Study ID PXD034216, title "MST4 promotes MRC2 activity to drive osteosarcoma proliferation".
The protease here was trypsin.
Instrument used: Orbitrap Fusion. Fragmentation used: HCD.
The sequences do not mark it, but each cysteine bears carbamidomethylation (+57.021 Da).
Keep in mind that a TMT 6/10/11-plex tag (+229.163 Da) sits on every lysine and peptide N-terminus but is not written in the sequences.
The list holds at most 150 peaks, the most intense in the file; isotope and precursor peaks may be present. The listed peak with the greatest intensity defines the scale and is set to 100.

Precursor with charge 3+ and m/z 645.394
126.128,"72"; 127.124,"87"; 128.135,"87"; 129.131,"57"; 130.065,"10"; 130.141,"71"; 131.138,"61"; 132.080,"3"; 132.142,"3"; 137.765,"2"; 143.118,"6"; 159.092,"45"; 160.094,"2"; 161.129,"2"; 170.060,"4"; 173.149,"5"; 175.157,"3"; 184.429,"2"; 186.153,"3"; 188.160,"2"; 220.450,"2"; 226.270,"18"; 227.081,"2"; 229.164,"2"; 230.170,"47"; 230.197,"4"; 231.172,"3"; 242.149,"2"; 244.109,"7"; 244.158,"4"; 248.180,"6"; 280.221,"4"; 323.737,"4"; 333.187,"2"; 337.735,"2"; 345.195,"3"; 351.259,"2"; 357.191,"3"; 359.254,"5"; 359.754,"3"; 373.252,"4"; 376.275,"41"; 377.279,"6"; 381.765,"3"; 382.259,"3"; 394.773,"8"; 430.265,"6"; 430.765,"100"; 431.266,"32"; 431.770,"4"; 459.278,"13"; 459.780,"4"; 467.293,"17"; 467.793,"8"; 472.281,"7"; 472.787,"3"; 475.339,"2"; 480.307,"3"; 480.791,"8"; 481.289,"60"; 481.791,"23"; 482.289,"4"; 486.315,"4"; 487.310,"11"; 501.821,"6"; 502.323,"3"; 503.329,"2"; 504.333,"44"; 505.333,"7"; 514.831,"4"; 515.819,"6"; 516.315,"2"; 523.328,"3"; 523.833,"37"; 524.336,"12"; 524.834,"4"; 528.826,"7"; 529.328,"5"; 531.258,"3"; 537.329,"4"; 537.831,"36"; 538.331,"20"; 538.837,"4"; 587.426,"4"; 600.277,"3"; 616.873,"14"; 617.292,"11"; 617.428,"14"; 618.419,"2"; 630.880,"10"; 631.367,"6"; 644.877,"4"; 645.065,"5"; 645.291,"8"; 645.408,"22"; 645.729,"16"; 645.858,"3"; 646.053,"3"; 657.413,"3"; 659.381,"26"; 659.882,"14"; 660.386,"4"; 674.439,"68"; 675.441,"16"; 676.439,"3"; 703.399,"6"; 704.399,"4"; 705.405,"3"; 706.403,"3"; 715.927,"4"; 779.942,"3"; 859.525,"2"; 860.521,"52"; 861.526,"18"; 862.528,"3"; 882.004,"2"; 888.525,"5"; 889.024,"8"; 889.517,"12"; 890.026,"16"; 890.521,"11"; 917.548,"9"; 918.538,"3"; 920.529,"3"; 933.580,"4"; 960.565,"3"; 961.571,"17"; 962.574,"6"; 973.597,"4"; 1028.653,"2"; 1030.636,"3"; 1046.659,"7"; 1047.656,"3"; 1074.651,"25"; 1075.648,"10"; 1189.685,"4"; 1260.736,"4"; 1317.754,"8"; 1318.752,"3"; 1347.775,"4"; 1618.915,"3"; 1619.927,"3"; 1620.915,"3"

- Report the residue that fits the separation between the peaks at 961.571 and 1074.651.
  They sit 113.080 apart, and that matches leucine or isoleucine (L/I) (residue mass 113.084).

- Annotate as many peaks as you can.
  y1+ (376.275); y2+ (504.333); y4+ (674.439); y6+ (973.597); y6++ (487.310); y8+ (1189.685); b1+ (587.426); b2++ (337.735); b3++ (373.252); b4+ (860.521); b4++ (430.765); b5+ (961.571); b5++ (481.289); b6+ (1074.651); b6++ (537.831); b7+ (1260.736); b8+ (1317.754); b8++ (659.381); b9++ (715.927); y2-NH3++ (244.158); y4-NH3+ (657.413); b5-H2O++ (472.281); b6-H2O++ (528.826); a5+ (933.580); a6+ (1046.659); int(IQ) (242.149); int(WG) (244.109); int(LWG) (357.191); imm(W) (159.092); intact tag (230.170); tag reporter (126.128); tag reporter (127.124); tag reporter (128.135); tag reporter (129.131); tag reporter (130.141); tag reporter (131.138); tag reporter 13C (132.142); imm(W) 13C (160.094); intact tag 13C (231.172); y1+ 13C (377.279); b4++ 13C (431.266); b4++ 13C2 (431.770); b5-H2O++ 13C (472.787); b5++ 13C (481.791); b5++ 13C2 (482.289); y2+ 13C (505.333); b6-H2O++ 13C (529.328); b6++ 13C (538.331); b6++ 13C2 (538.837); b8++ 13C (659.882); b8++ 13C2 (660.386); y4+ 13C (675.441); y4+ 13C2 (676.439); b4+ 13C (861.526); b4+ 13C2 (862.528); b5+ 13C (962.574); a6+ 13C (1047.656); b6+ 13C (1075.648); b8+ 13C (1318.752)

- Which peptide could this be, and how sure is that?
  - KSADTLWGIQK: 99%

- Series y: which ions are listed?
  y1, y2, y4, y6 and y8.

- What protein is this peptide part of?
  L-lactate dehydrogenase A chain (LDHA, P00338), residues 318 to 328.